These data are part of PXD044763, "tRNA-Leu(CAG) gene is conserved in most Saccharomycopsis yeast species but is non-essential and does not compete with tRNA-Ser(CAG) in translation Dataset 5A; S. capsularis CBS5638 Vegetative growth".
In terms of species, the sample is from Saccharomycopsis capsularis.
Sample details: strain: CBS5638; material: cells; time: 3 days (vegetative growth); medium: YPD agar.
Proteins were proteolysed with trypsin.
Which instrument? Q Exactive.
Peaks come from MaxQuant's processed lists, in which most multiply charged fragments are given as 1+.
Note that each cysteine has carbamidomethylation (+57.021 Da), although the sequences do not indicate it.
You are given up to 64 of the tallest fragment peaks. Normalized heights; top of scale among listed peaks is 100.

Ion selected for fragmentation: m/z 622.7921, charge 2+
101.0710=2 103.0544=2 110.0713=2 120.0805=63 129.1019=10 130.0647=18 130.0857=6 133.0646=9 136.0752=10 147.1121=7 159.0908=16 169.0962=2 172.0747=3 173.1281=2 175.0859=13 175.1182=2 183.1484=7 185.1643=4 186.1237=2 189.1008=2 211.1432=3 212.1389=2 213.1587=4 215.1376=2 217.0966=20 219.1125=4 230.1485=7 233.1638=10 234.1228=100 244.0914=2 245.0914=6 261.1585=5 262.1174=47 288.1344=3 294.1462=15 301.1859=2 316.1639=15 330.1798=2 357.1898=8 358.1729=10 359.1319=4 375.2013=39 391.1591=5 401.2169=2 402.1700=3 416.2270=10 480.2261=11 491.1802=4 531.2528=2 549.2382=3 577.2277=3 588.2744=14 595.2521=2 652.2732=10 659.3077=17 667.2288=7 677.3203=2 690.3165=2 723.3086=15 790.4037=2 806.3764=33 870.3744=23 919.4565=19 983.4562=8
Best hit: NFLFAGDWM(+15.99)K
Reliability: near certain
Molecular formula: C59H81N13O15S
Peak assignments:
234.1228 a2
120.0805 imm. F
262.1174 b2
375.2013 b3
806.3764 y7-CH4SO
870.3744 y7
919.4565 y8-CH4SO
659.3077 y6-CH4SO
159.0908 imm. W
723.3086 y6
294.1462 y2
588.2744 y5-CH4SO
480.2261 y3
416.2270 y3-CH4SO
233.1638 int. FL-CO
358.1729 b3-NH3
652.2732 y5
129.1019 y1-H2O
357.1898 b3-H2O
983.4562 y8
147.1121 y1
230.1485 y2-CH4SO
130.0857 y1-NH3
245.0914 b2-NH3
261.1585 int. FL
391.1591 int. FAGD
219.1125 int. FA
359.1319 int. GDW
595.2521 y4
244.0914 int. AGD
531.2528 y4-CH4SO